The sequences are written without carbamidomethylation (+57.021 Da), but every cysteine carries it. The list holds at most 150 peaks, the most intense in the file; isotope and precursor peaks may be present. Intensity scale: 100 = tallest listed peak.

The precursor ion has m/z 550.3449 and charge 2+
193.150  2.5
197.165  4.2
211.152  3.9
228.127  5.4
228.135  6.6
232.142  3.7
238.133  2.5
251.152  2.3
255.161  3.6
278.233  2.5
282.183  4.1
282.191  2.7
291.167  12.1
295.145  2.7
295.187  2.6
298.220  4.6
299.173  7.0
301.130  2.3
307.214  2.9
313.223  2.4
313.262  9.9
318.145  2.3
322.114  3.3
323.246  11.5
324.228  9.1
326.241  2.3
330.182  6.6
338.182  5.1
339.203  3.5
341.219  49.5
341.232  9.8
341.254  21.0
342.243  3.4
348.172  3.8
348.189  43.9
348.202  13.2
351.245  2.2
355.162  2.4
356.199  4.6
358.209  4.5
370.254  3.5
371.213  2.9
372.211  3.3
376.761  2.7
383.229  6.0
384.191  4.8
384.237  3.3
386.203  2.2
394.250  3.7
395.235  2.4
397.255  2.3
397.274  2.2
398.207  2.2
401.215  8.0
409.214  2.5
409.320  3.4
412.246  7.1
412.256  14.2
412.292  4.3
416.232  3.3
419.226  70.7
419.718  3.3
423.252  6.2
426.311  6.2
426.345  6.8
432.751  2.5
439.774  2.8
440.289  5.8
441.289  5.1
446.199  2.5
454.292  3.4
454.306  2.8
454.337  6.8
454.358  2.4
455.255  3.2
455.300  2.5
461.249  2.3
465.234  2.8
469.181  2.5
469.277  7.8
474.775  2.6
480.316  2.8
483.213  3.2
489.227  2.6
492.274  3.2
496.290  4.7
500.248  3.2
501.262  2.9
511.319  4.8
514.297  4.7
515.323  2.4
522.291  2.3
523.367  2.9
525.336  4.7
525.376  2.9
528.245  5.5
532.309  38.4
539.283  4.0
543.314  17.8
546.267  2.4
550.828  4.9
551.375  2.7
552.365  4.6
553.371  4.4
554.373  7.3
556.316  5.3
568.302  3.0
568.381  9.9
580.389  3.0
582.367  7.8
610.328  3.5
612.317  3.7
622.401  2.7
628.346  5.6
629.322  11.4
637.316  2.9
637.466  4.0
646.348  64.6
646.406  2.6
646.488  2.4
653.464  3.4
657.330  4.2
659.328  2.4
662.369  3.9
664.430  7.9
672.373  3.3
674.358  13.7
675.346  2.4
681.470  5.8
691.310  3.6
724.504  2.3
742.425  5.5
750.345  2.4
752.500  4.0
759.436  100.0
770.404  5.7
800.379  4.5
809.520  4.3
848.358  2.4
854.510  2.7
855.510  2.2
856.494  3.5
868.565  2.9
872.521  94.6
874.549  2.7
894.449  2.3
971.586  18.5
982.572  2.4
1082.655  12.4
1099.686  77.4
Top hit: KVILNIAGSGK (confidence 0.99)
Theoretical neutral mass: 1098.6761 Da | Precursor error: -0.8 ppm | Matched intensity: 64% | Bond coverage: 8 of 10 | Order taken from the database: S9-K11
What each peak is:
int(LN)	228.135
y3	291.167
int(NIA)	299.173
a3	313.262
b3-H2O	323.246
b3-NH3	324.228
int(VIL)	326.241
y4-H2O	330.182
int(ILN)	341.219
b6^2	341.232
b3	341.254
y4	348.189
y8-H2O^2	371.213
b7^2	376.761
y5-H2O	401.215
int(LNIA)	412.256
y5	419.226
a4	426.345
b9-H2O^2	439.774
int(VILN)	440.289
b4	454.337
y6-H2O	514.297
y6	532.309
b5	568.381
y7-H2O	628.346
y7-NH3	629.322
y7	646.348
b6-NH3	664.430
b6	681.470
a7	724.504
b7	752.500
y8	759.436
b8	809.520
y9-H2O	854.510
y9-H2O isotope	855.510
y9	872.521
y10	971.586
p	1099.686

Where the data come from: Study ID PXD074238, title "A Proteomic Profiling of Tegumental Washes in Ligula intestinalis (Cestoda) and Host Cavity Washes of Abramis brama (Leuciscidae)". Experimental condition: extract: PBS wash with protease inhibitors. Protease for the digest: trypsin. What were the spectra measured on? timsTOF Pro.